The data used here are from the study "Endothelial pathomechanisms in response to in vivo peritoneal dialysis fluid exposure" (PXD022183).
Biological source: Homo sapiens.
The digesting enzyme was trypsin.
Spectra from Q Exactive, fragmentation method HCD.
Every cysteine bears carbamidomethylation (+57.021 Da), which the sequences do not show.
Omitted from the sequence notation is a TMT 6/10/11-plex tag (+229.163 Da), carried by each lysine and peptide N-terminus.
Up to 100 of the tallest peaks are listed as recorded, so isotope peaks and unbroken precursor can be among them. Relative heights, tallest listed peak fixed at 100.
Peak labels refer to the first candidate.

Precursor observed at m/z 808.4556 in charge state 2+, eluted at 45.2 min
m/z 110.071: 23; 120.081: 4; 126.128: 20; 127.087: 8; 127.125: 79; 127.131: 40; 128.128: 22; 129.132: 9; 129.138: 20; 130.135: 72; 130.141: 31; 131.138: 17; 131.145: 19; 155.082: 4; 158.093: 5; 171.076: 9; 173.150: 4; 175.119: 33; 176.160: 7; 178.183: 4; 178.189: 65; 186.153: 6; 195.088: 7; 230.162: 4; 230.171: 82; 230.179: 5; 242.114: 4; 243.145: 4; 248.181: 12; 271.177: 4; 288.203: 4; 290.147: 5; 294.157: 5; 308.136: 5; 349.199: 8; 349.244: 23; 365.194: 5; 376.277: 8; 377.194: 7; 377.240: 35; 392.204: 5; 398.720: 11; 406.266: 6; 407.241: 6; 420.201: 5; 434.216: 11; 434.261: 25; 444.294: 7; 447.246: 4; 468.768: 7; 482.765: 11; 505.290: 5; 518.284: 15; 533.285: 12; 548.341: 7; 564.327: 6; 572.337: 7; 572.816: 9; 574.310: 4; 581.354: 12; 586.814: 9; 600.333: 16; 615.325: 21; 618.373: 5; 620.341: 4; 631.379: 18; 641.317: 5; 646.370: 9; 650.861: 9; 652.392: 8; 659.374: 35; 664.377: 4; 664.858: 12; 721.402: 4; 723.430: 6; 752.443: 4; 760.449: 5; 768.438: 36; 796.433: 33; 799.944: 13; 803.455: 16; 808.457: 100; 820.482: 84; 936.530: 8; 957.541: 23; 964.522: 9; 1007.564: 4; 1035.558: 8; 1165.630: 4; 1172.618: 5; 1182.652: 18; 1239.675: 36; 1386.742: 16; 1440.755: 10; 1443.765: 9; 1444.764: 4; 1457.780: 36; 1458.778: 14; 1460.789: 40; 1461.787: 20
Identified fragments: 110.07 = immonium H | 120.08 = immonium F | 126.13 = reporter ion | 127.09 = GP-CO internal | 127.13 = reporter ion | 127.13 = reporter ion | 128.13 = reporter ion | 129.13 = reporter ion | 129.14 = reporter ion | 130.14 = reporter ion | 130.14 = reporter ion | 131.14 = reporter ion | 131.15 = reporter ion | 155.08 = GP internal | 158.09 = y(1)-NH3 | 175.12 = y(1) | 195.09 = HG internal | 230.17 = cleaved tag | 271.18 = y(2)-NH3 | 288.20 = y(2) | 294.16 = HGV internal | 349.24 = a(1) | 365.19 = AHGV internal | 377.19 = HPAA internal | 377.24 = b(1) | 406.27 = a(2) | 407.24 = HGVL internal | 420.20 = GPQH internal | 434.22 = QHPA internal | 434.26 = b(2) | 444.29 = y(4) | 447.25 = b(6)++ | 482.77 = b(7)++ | 518.28 = b(8)++ | 533.29 = PAAHGV internal | 564.33 = y(5)-NH3 | 581.35 = y(5) | 586.81 = b(9)++ | 615.33 = b(10)++ | 620.34 = y(12)++ | 631.38 = a(4) | 652.39 = y(6) | 659.37 = b(4) | 664.86 = b(11)++ | 721.40 = b(12)++ | 723.43 = y(7) | 768.44 = a(5) | 796.43 = b(5) | 799.94 = parent-NH3++ | 803.46 = y(8)-NH3 | 808.46 = parent++ | 820.48 = y(8) | 936.53 = a(7) | 957.54 = y(9) | 964.52 = b(7) | 1007.56 = a(8) | 1035.56 = b(8) | 1165.63 = y(11)-NH3 | 1172.62 = b(9) | 1182.65 = y(11) | 1239.68 = y(12)
Matches:
- FGPQHPAAHGVLR | very strong
Modifications: only the fixed ones
Theoretical neutral mass: 1614.8946 Da
Precursor mass error: +1.3 ppm
Share of listed intensity explained: 75%
Backbone bonds with an ion: 11 of 12
Termini: one end was not made by the enzyme
Residues whose order the peaks leave open: P3-Q4